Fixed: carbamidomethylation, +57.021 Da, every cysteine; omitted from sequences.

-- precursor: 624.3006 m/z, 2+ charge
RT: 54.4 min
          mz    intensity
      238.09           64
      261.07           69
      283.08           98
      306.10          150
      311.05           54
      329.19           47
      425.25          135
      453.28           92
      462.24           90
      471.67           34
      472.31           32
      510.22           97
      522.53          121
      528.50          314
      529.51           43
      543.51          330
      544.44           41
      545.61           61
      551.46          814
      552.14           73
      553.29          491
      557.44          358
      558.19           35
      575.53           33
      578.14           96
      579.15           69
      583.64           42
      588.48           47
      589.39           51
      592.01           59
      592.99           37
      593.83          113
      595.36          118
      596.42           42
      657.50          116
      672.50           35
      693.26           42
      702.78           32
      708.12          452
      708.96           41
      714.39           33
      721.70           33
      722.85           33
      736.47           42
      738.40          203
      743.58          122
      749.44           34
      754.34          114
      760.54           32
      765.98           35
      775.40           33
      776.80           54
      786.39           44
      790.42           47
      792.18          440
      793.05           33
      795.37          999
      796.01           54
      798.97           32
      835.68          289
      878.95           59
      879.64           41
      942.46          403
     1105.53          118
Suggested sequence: AAYFGIYDT[Formyl]AK - 85%
Modified residues: formylation on T9
Calculated monoisotopic mass: 1246.5870 Da
Error: -0.3 ppm
Intensity explained: 36%
Bond coverage: 5 of 10
Neutral mass: 1246.587 Da
Residues the ladder does not order: I6-Y7, D8-K11
What each peak is: 462.24 y4; 738.40 y6; 795.37 y7; 942.46 y8; 1105.53 y9; 553.29 y9^2; 306.10 b3; 453.28 b4; 510.22 b5; 786.39 b7; 329.19 y3-18; 425.25 a4; 595.36 a6

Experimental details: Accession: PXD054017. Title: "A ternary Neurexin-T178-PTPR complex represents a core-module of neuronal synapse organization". Species listed for the study: Mus musculus and Rattus norvegicus. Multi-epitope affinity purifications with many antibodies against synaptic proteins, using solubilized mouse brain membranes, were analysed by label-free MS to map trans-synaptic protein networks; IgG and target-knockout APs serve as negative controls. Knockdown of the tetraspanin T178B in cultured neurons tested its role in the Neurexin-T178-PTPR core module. Enzyme: trypsin. Fragment m/z values are accurate only to about 0.5.